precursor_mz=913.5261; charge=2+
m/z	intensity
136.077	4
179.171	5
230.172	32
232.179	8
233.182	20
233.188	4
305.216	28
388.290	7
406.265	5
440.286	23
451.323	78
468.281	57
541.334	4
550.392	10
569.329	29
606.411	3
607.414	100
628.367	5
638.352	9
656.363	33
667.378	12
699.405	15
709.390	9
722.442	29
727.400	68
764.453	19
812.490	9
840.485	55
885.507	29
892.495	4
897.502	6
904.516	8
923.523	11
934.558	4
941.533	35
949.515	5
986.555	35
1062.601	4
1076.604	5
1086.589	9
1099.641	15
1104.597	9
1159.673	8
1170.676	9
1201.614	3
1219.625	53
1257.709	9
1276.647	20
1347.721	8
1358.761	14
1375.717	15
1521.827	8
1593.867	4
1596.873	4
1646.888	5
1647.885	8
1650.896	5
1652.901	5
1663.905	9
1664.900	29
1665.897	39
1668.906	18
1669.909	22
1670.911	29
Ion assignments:
y(1): 451.32
y(2): 550.39
y(3): 607.41
y(4): 722.44
y(5): 885.51
y(6): 986.56
y(7): 1099.64
y(8): 1170.68
y(9): 1257.71
y(10): 1358.76
b(1): 468.28
b(2): 569.33
b(3): 656.36
b(4): 727.40
b(5): 840.49
b(6): 941.53
b(7): 1104.60
b(8): 1219.63
b(9): 1276.65
b(10): 1375.72
b(3)-H2O: 638.35
b(4)-H2O: 709.39
b(6)-H2O: 923.52
b(7)-H2O: 1086.59
b(8)-H2O: 1201.61
a(1): 440.29
a(2): 541.33
a(3): 628.37
a(4): 699.41
a(5): 812.49
a(7): 1076.60
a(10): 1347.72
p-H2O^2: 904.52
immonium Y: 136.08
intact tag: 305.22
Rank 1: [+304.2071]-YTSALTYDGVK[+304.2071]
ID confidence: 90%
Modifications: a TMTpro tag on the N-terminus and a TMTpro tag on K11
Molecular formula: C71[13C]14H134N14[15N]4O25
Calculated mass: 1825.0119 Da
Bonds covered: 10 of 10
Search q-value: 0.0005
Observed mass: 1825.038 Da
Stretches of unproven order: none

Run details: The biological material was derived from Mus musculus. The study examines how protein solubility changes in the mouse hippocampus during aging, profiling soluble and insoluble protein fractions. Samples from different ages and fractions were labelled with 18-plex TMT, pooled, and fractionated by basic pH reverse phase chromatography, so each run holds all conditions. Sample details: run type: fraction series; material: hippocampus; fraction: 6. Proteolysis was carried out with trypsin. MS instrument: Orbitrap Exploris 480 | fragmentation: HCD.